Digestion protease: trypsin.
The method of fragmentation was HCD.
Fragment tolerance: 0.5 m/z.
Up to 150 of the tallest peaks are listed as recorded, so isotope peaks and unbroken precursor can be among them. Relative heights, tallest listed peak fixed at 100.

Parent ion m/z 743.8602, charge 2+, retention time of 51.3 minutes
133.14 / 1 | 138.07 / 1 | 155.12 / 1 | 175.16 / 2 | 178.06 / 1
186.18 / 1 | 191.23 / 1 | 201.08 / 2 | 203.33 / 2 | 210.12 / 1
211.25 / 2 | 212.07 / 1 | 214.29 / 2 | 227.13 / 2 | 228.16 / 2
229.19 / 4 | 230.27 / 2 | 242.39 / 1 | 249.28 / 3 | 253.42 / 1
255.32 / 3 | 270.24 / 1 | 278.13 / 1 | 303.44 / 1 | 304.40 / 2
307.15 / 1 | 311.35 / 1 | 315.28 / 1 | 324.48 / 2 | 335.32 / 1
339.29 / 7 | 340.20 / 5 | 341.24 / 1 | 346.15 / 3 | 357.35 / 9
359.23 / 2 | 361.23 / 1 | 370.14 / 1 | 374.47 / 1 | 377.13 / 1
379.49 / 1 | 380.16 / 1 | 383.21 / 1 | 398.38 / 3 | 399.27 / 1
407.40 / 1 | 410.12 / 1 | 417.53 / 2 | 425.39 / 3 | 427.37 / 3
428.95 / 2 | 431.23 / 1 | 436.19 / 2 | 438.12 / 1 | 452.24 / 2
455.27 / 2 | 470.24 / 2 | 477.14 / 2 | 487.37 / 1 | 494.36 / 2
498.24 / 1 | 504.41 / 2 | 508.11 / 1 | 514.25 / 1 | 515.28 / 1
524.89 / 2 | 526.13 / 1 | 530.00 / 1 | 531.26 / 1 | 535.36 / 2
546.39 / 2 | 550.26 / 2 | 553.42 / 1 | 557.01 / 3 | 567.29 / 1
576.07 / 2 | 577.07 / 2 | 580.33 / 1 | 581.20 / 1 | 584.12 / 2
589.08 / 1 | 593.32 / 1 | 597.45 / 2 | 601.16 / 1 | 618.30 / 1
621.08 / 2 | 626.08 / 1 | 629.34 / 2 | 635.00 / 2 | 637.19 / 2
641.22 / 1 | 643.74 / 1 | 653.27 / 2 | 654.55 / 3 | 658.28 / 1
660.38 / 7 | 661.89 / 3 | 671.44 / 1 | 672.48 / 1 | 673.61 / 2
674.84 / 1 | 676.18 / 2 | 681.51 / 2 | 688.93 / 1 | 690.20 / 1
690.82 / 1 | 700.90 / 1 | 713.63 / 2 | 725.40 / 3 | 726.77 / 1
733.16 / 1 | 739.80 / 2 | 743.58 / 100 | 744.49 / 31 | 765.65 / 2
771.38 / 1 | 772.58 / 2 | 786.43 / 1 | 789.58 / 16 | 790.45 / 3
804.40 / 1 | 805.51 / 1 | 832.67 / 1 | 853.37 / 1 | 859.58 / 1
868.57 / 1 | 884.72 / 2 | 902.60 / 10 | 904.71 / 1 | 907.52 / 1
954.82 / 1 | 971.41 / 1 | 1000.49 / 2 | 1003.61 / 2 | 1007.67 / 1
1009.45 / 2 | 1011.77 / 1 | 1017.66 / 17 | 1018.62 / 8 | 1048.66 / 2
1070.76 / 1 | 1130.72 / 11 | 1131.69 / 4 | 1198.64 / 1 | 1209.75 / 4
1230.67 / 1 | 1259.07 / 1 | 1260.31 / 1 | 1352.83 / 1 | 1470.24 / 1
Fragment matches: y(1) +R (175.16); y(2) +Q (303.44); y(6) (660.38); y(7) +E (789.58); y(8) +I (902.60); y(9) +D (1017.66); y(10) +L (1130.72); b(2) +EV (229.19); b(3) +Q (357.35); b(9) (1070.76); b(2)-H2O (211.25); b(3)-H2O (339.29); b(6)-NH3 (681.51); y(7) iso1 (790.45); y(9) iso1 (1018.62); y(10) iso1 (1131.69)
Rank 1: EVQLDIEENGGQR, 0.99
Modified residues: none; Chemical formula: C60H99N19O25; Theoretical neutral mass: 1485.7059 Da; Precursor mass error: -0.1 ppm; Intensity explained: 23%; Cleavages seen: 9 of 12; Order not fixed by the main ion series: E1-V2, E8-N9